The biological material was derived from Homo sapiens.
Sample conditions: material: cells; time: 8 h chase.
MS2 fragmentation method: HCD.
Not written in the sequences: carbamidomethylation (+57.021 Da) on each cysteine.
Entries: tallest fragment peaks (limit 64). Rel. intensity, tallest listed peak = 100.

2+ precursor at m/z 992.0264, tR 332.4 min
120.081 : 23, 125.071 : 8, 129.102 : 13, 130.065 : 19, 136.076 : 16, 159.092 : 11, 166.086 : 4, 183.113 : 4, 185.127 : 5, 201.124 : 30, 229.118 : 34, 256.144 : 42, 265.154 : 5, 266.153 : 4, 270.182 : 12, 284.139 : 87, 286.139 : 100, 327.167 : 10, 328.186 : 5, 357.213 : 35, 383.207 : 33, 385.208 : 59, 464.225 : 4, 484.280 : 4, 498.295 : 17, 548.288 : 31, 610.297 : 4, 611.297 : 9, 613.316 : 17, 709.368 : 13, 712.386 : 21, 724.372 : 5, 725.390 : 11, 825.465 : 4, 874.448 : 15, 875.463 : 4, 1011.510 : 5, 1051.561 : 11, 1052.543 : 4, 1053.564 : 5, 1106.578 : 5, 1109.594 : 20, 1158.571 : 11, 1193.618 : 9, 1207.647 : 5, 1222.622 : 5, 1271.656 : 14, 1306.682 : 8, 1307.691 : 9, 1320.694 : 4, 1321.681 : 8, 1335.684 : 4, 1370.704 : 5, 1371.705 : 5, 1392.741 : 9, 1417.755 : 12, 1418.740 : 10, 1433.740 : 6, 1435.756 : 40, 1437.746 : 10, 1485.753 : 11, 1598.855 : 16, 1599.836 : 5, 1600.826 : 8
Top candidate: DLGVLDVIFHPTQPWVF
Certainty: 0.99
Next best: none
Monoisotopic mass: 1982.0302 Da
Matched intensity: 79%
Organism: Homo sapiens
Order not shown by the fragments: D1-L2, P11-T12, P14-W15
Peak identities: 120.081 (imm(F)), 159.092 (imm(W)), 166.086 (y1), 201.124 (a2), 229.118 (b2), 256.144 (PW-CO internal), 265.154 (y2), 270.182 (LGV internal), 284.139 (PW internal), 286.139 (b3), 327.167 (PTQ internal), 328.186 (VLD internal), 357.213 (a4), 383.207 (PWV internal), 385.208 (b4), 464.225 (HPTQ internal), 498.295 (b5), 548.288 (y4), 610.297 (PTQPW internal), 613.316 (b6), 709.368 (b13-H2O^2), 712.386 (b7), 825.465 (b8), 874.448 (y7), 1011.510 (y8), 1109.594 (b10), 1158.571 (y9), 1271.656 (y10), 1307.691 (b12), 1370.704 (y11), 1371.705 (y11 M+1), 1417.755 (b13-H2O), 1418.740 (b13-NH3), 1435.756 (b13), 1485.753 (y12), 1598.855 (y13)